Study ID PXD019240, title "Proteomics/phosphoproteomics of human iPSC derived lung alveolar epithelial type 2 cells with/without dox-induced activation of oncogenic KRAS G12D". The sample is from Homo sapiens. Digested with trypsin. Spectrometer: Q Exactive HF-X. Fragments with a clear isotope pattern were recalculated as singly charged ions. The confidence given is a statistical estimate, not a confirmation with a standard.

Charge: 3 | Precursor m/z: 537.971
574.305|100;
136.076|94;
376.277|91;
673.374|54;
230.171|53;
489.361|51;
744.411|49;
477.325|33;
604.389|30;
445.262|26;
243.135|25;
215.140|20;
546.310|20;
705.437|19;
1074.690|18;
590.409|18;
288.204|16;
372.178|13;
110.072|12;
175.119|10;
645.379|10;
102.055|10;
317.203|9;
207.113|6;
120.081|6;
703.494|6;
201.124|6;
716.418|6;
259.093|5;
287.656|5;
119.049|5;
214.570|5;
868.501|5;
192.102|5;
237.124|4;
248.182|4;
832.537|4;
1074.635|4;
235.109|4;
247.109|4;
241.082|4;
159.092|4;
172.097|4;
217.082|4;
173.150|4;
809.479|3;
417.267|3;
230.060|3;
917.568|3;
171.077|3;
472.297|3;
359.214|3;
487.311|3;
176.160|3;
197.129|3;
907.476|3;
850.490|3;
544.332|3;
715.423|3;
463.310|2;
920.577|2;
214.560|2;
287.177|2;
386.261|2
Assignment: (tmt)-SQEVAYTDIK(tmt), confident
Mods: a TMT 6/10/11-plex tag on the N-terminus and a TMT 6/10/11-plex tag on K10 | Formula: C66[13C]8H120N14[15N]2O23 | Cleavages seen: 9 of 9 | Protein: Glycogen synthase kinase-3 alpha (GSK3A, P49840) | Residues: 114-123 | Taxon: Homo sapiens | Precursor neutral mass: 1610.891 Da | Order not fixed by the main ion series: none
Assigned peaks: 102.055 = imm E | 136.076 = imm Y | 207.113 = internal AY-CO | 217.082 = internal TD | 230.171 = cleaved tag | 235.109 = internal AY | 317.203 = b1+ | 376.277 = y1+ | 417.267 = a2+ | 445.262 = b2+ | 489.361 = y2+ | 546.310 = a3+ | 574.305 = b3+ | 604.389 = y3+ | 645.379 = a4+ | 673.374 = b4+ | 705.437 = y4+ | 716.418 = a5+ | 744.411 = b5+ | 850.490 = y5-H2O+ | 868.501 = y5+ | 907.476 = b6+